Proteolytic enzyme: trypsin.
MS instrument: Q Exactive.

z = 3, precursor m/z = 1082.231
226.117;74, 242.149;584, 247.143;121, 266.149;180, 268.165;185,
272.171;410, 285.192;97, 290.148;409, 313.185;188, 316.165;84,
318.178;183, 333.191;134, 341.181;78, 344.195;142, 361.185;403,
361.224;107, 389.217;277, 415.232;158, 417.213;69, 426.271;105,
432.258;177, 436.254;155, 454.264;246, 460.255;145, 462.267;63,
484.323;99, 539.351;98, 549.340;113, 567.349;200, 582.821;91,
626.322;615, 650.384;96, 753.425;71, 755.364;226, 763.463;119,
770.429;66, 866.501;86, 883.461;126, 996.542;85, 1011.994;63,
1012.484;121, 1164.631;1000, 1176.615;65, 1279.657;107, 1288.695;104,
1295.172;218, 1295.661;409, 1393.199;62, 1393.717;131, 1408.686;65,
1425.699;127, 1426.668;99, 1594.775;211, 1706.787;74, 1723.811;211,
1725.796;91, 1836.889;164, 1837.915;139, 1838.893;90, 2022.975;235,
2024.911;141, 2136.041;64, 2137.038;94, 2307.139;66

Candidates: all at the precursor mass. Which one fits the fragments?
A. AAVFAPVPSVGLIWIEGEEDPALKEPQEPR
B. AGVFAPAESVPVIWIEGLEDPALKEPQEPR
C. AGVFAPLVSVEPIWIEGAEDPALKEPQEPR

Answer: A, AAVFAPVPSVGLIWIEGEEDPALKEPQEPR.

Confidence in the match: very strong, 99%
Identified fragments: 272.171 -> y2, 626.322 -> y5, 755.364 -> y6, 883.461 -> y7, 1164.631 -> y10, 582.821 -> y10^2+, 1279.657 -> y11, 1408.686 -> y12, 1594.775 -> y14, 1723.811 -> y15, 1836.889 -> y16, 2022.975 -> y17, 1011.994 -> y17^2+, 2136.041 -> y18, 1295.172 -> y23^2+, 242.149 -> b3, 389.217 -> b4, 460.255 -> b5, 753.425 -> b8, 996.542 -> b11, 1706.787 -> y15-NH3, 361.224 -> a4, 432.258 -> a5, 226.117 -> PQ internal, 247.143 -> VF internal, 268.165 -> APV internal, 316.165 -> FAP internal, 318.178 -> AVF internal, 341.181 -> PSVG internal, 415.232 -> VFAP internal, 454.264 -> PSVGL internal, 567.349 -> PSVGLI internal, 2137.038 -> y18 isotope